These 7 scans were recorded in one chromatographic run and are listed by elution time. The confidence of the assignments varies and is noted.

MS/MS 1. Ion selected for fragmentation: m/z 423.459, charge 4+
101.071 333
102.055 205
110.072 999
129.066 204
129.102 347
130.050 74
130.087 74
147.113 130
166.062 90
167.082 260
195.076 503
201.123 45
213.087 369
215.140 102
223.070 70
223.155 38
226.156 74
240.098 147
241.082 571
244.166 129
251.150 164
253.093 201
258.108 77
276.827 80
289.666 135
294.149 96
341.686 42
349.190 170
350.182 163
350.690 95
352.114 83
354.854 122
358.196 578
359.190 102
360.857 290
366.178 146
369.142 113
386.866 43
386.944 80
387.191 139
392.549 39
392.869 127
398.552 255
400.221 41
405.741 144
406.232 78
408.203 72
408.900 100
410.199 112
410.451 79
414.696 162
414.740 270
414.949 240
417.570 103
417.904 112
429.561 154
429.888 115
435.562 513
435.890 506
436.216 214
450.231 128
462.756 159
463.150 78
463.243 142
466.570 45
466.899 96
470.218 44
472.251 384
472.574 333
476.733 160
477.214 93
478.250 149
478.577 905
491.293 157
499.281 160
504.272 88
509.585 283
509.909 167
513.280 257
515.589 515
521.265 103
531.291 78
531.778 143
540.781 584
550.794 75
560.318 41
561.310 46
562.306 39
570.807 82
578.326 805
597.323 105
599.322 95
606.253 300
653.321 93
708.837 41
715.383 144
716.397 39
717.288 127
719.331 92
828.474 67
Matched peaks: -
Possible sequences: none found
Neutral mass: 1689.807 Da

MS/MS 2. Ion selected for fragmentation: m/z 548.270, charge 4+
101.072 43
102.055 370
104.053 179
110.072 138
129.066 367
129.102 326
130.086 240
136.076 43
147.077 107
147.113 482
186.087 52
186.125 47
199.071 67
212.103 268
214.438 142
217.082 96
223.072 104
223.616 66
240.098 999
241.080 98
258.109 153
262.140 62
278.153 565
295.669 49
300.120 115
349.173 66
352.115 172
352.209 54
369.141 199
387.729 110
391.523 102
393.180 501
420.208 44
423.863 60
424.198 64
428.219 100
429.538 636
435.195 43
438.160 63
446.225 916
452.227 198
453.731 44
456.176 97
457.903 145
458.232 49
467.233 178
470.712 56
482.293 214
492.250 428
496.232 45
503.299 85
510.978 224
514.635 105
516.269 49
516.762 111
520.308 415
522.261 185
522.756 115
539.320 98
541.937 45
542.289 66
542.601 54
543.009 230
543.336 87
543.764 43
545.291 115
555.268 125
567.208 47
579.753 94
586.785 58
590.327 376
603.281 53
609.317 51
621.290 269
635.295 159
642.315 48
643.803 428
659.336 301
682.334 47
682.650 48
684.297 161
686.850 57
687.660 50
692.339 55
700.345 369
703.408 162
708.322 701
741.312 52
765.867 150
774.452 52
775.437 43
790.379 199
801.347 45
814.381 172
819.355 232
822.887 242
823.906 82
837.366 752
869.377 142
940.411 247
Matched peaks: y1 +K at 147.11; y2 +D at 262.14; y3 +S at 349.17; y4 +P at 446.23; y4^2+ at 223.62; y5 +V at 545.29; y6 +N at 659.34; y7 +M at 790.38; y18^3+ at 687.66; b8^2+ at 453.73; b9^2+ +H at 522.26; b10^2+ +E at 586.79; b10^3+ at 391.52; b11^2+ +N at 643.80; b11^3+ at 429.54; b12^2+ +L at 700.35; b12^3+ at 467.23; b13^2+ +M at 765.87; b14^2+ +N at 822.89; y1-18 at 129.10; y1-17 at 130.09; y4-18 at 428.22; b11-17^2+ at 635.30; b14-17^2+ at 814.38; precursor-17^4+ at 543.76; PSD internal at 300.12; imm Q at 101.07; imm E at 102.06; imm M at 104.05; imm H at 110.07
Possible sequences: {"KPRQHSGDHENLMNVPSDK picked at isotope +1": "near certain, 99%"}
Molecular formula: C90H145N31O31S | Calculated monoisotopic mass: 2188.0443 Da | Neutral mass: 2189.051 Da (M+1 peak)

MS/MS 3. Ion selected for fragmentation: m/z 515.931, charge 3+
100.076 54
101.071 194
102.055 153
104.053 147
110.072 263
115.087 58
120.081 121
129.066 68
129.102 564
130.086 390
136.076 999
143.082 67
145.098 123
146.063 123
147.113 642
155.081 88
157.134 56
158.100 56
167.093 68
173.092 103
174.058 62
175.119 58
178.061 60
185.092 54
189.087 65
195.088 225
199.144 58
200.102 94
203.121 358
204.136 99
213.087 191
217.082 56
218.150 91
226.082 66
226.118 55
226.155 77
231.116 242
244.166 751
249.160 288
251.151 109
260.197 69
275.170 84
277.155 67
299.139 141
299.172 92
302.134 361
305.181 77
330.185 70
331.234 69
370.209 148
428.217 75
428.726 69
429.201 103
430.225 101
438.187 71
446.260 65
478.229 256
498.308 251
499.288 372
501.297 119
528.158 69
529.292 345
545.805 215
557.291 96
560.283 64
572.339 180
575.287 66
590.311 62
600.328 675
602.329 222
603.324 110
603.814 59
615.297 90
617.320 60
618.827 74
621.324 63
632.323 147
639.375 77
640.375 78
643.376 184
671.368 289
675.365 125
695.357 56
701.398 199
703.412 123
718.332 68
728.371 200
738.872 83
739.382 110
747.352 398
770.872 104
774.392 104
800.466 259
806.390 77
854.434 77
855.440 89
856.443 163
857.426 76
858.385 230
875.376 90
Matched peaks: y1 +K at 147.11; y2 +I at 260.20; y3 +A at 331.23; y4 +D at 446.26; y6 +GE at 632.32; y7 +N(deam) at 747.35; b4 at 430.23; b5 +V at 529.29; b6 +A at 600.33; b7 +A at 671.37; y1-18 at 129.10; y1-17 at 130.09; y5-18 at 557.29; y6-17 at 615.30; y8-17 at 858.39; y8-18^2+ at 429.20; a5 at 501.30; VAAQ internal at 370.21; imm Q at 101.07; imm E at 102.06
Possible sequences: {"RLGCVAAQN(deam)GEDAIK": "very likely, 90%"}
Molecular formula: C63H108N20O23S | Calculated monoisotopic mass: 1544.7617 Da | Neutral mass: 1544.771 Da

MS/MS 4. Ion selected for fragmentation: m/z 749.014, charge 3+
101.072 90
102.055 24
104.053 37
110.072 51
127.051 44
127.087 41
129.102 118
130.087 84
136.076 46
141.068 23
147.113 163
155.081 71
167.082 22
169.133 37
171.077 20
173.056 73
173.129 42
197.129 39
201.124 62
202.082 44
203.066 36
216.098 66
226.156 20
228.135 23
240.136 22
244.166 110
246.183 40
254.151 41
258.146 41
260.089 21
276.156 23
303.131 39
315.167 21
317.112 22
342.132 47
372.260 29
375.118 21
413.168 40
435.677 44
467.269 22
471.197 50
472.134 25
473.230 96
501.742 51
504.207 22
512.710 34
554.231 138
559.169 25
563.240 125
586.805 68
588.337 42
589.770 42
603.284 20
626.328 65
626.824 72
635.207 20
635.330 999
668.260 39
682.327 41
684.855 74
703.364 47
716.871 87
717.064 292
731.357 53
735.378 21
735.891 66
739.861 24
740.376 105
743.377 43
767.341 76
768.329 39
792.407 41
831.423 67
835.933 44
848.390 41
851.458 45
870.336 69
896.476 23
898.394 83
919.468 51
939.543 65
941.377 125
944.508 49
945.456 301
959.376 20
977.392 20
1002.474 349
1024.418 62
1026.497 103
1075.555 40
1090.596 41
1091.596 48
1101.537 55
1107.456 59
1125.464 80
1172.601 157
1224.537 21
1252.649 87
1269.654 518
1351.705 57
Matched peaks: y1 +K at 147.11; y2 +E at 276.16; y8 at 848.39; y9 +P at 945.46; y9^2+ at 473.23; y10 +G at 1002.47; y10^2+ at 501.74; y11 +V at 1101.54; b6 at 668.26; b7 +V at 767.34; b8 +C at 870.34; b8^2+ at 435.68; b9 +A at 941.38; b9^2+ at 471.20; y1-18 at 129.10; y1-17 at 130.09; y2-18 at 258.15; b10-18 at 1024.42; b10-18^2+ at 512.71; b11-18 at 1125.46; b11-18^2+ at 563.24; b12-18 at 1224.54; b16-17^2+ at 768.33; VGP internal at 254.15; NTV internal at 315.17; imm E at 102.06; imm H at 110.07
Possible sequences: {"DAEHNTVCATTVGPVGEASEEK picked at isotope +1": "very likely, 90%"}
Molecular formula: C91H146N26O38S | Calculated monoisotopic mass: 2243.0012 Da | Neutral mass: 2244.020 Da (M+1 peak)

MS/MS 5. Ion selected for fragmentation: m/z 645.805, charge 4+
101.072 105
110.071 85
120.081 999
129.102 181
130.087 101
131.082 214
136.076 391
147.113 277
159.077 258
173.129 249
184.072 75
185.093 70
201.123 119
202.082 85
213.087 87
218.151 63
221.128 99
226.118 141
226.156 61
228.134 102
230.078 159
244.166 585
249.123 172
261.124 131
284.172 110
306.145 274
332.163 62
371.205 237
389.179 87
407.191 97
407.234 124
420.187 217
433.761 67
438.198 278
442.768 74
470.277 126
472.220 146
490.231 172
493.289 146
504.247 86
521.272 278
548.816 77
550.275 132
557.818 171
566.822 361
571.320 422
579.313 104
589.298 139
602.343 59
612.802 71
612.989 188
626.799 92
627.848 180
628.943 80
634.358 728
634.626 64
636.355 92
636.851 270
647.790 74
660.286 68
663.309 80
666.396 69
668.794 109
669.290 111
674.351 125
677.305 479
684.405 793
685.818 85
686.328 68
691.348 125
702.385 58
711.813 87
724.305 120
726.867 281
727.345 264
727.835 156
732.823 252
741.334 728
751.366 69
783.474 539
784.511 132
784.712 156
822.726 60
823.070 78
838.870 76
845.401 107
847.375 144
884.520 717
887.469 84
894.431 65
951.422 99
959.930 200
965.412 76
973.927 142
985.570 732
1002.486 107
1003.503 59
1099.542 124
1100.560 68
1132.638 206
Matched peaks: y1 +K at 147.11; y2 +P at 244.17; y4 +NY at 521.27; y5 +L at 634.36; y8 +N(-nh3)GV at 887.47; y9 +D at 1002.49; y10 +P at 1099.54; y10^2+ at 550.28; y21^3+ at 822.73; b2 +ND at 230.08; b11^2+ at 677.31; b12^2+ +Q at 741.33; b14^2+ +PD at 847.38; b17^2+ +N(-nh3)GV at 973.93; y1-18 at 129.10; y1-17 at 130.09; y2-18 at 226.16; y4-17 at 504.25; b11-17^2+ at 668.79; b12-17^2+ at 732.82; b17-17^2+ at 965.41; a2 at 202.08; imm Q at 101.07; imm Y at 136.08; b11-17^2+ iso1 at 669.29
Possible sequences: {"NDVCRPGRYYEQPDN(-nh3)GVLNYPK": "likely, 70%"}
Neutral mass: 2579.191 Da

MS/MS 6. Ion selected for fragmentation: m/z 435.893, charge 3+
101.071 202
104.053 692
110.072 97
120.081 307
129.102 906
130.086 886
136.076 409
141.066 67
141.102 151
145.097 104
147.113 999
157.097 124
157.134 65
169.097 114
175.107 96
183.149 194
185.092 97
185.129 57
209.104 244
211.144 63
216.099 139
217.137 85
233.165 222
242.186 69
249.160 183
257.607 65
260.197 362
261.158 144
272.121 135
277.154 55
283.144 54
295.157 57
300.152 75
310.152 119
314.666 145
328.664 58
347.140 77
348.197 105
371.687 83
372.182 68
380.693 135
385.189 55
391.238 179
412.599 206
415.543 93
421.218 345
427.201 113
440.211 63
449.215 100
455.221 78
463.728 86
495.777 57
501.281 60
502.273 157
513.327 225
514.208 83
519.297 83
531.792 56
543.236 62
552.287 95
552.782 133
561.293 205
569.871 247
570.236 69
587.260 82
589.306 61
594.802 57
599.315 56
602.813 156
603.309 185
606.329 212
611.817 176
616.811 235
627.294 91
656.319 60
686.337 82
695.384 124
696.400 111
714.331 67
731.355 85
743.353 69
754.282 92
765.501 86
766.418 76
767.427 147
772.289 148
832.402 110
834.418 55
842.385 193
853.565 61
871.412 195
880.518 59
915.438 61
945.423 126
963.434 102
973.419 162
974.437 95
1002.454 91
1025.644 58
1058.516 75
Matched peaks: y1 +K at 147.11; y2 +L at 260.20; y3 +M at 391.24; y4 +Q at 519.30; y5 +S at 606.33; y8^2+ +RDL at 495.78; y9^2+ +M at 561.29; y10^2+ +T(-h2o) at 602.81; b2 +TT(-h2o) at 185.09; b5 +MRD at 587.26; b8 +LSQ at 915.44; y1-18 at 129.10; y1-17 at 130.09; y2-18 at 242.19; y4-17 at 502.27; y5-17 at 589.31; y5-17^2+ at 295.16; y9-18^2+ at 552.29; y9-17^2+ at 552.78; b5-17 at 570.24; b7-18^2+ at 385.19; b8-18^2+ at 449.22; a2 at 157.10; SQM internal at 347.14; imm Q at 101.07; imm M at 104.05; y10^2+ iso1 at 603.31
Possible sequences: {"TT(-h2o)MRDLSQMLK": "toss-up, 45%", "T(-h2o)TMRDLSQMLK": "toss-up, 40%"}
Neutral mass: 1304.657 Da

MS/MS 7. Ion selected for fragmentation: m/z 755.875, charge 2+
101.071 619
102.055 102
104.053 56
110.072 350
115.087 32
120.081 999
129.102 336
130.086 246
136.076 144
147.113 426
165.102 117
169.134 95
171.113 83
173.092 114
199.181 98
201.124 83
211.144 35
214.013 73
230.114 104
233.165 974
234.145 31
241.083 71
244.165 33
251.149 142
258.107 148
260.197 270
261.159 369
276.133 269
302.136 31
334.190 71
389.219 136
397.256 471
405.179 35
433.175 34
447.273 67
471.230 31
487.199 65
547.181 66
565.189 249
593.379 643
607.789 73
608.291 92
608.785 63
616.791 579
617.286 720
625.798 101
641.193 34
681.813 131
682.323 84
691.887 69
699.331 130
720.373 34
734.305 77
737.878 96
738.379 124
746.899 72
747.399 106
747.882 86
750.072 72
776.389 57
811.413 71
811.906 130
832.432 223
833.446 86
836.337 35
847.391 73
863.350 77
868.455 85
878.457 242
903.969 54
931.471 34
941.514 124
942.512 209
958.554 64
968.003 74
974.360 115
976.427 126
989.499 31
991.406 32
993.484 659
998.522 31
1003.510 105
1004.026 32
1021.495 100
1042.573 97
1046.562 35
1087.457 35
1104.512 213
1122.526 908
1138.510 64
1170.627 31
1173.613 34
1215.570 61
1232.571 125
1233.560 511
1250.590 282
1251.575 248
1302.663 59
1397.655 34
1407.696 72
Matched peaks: y1 +K at 147.11; y2 +L at 260.20; y3 +H at 397.26; y5 +PV at 593.38; y8 +N(-nh3)GM at 878.46; y9 +D at 993.48; y10 +E at 1122.53; y11 +Q at 1250.59; y11^2+ at 625.80; y12 +F at 1397.66; y12^2+ at 699.33; b2 +LF at 261.16; b3 +Q at 389.22; y1-18 at 129.10; y1-17 at 130.09; y10-18 at 1104.51; y11-18 at 1232.57; y11-17 at 1233.56; y11-18^2+ at 616.79; y11-17^2+ at 617.29; a2 at 233.17; QE-28 internal at 230.11; HL internal at 251.15; QE internal at 258.11; FQ internal at 276.13; PVH internal at 334.19; FQE internal at 405.18; PVHL internal at 447.27; imm Q at 101.07; imm E at 102.06; imm M at 104.05; imm H at 110.07; imm F at 120.08
Possible sequences: {"LFQEDN(-nh3)GMPVHLK": "likely, 70%"}
Neutral mass: 1509.735 Da

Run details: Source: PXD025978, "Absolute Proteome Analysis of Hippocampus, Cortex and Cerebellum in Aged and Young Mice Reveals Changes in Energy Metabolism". Material from Mus musculus was analysed. Sample details: strain: C57BL/10J; extract: SDS lysate, MED FASP LysC and trypsin digest. Protein cleavage by trypsin. Instrument: Q Exactive HF; fragmentation: HCD.